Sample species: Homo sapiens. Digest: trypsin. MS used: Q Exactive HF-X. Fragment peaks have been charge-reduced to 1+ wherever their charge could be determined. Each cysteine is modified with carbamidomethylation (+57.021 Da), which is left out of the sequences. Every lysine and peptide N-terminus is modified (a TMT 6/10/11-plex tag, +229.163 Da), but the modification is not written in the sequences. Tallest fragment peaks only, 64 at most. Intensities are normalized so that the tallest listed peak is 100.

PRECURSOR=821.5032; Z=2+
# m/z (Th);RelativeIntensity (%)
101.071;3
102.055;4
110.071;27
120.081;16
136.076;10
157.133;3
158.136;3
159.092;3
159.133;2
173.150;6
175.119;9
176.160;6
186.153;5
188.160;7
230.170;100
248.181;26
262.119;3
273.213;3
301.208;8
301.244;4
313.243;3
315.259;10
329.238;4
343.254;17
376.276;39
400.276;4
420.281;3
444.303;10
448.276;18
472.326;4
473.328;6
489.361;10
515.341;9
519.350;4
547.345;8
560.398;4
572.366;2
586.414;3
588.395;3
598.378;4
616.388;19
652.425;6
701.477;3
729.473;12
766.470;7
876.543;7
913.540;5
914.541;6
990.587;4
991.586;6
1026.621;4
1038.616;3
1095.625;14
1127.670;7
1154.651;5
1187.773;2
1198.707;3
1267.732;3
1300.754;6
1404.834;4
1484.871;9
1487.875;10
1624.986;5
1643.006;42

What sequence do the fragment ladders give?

For the precursor at m/z 821.5032 in charge state 2+, the neutral mass is 1640.992 Da.

For the y series, read from the C-terminus and start from water plus a proton (19.018):
y1 376.276: +357.258 = K(+229.16)
y2 489.361: +113.085 = L/I
y3 652.425: +163.064 = Y
y4 766.470: +114.045 = N
y5 913.540: +147.070 = F
y6 1026.621: +113.081 = L/I
y7 1127.670: +101.049 = T
y8 1198.707: +71.037 = A
From: last y ion; to: whole peptide (MH+); difference: 443.29 = perhaps L/I + T, after taking off the terminal +229.16 (order unknown)

b series, N-terminal end first, starting from the mass of a proton (1.007):
b1 343.254: +342.247 = L/I with the terminal +229.16
b2 444.303: +101.049 = T
b3 515.341: +71.038 = A
b4 616.388: +101.047 = T
b5 729.473: +113.085 = L/I
b6 876.543: +147.070 = F
b7 990.587: +114.044 = N
Last b ion to MH+ minus water: 633.40 = unidentified residues

This spectrum was matched to LTATIFNYLK, which has a computed mass of 1640.991 Da. The masses do not tell L from I, so that choice is not read from the ladders.

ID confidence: secure
Peak labels:
  120.081 F immonium
  136.076 Y immonium
  230.170 whole tag
  315.259 a(1)+
  343.254 b(1)+
  376.276 y(1)+
  444.303 b(2)+
  489.361 y(2)+
  515.341 b(3)+
  588.395 a(4)+
  598.378 b(4)-H2O+
  616.388 b(4)+
  652.425 y(3)+
  701.477 a(5)+
  729.473 b(5)+
  766.470 y(4)+
  876.543 b(6)+
  913.540 y(5)+
  990.587 b(7)+
  1026.621 y(6)+
  1127.670 y(7)+
  1198.707 y(8)+